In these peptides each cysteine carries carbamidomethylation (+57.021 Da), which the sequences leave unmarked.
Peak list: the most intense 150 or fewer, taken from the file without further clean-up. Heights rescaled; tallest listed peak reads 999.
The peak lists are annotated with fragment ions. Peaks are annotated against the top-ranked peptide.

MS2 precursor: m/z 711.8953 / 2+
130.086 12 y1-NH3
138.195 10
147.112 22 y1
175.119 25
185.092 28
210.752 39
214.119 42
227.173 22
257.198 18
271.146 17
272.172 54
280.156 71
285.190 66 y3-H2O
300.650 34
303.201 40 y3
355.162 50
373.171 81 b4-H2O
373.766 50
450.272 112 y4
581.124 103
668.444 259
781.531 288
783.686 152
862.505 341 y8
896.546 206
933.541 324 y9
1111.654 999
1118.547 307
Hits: {"STTTVAGLELFGVK": 0.90}
Chemical formula: C64H107N15O21
Calculated monoisotopic mass: 1421.7766 Da
Precursor error: -0.4 ppm
Matched intensity: 26%
Protein: SUI1 domain-containing protein (CHLRE_07g353550v5, A0A2K3DLH8)
Order taken from the database: S1-V5, G7-L10, G12-V13
Apparently also in the isolation window: VGGVSQDLPIGLLR, 2+, precursor 712.42. Ions: 175.119 (y1), 214.119 (b3), 668.444 (y6), 781.531 (y7), 1111.654 (y10)

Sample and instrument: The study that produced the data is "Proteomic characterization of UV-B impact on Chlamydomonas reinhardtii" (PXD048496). The sample derives from Chlamydomonas reinhardtii. Conditions of this sample: material: cells, membrane-enriched pellet; treatment: control (UV-B blocked); time: 16 h; medium: High Salt Medium. The digest was prepared with trypsin. The mass spectrometer used for acquisition was Q Exactive HF.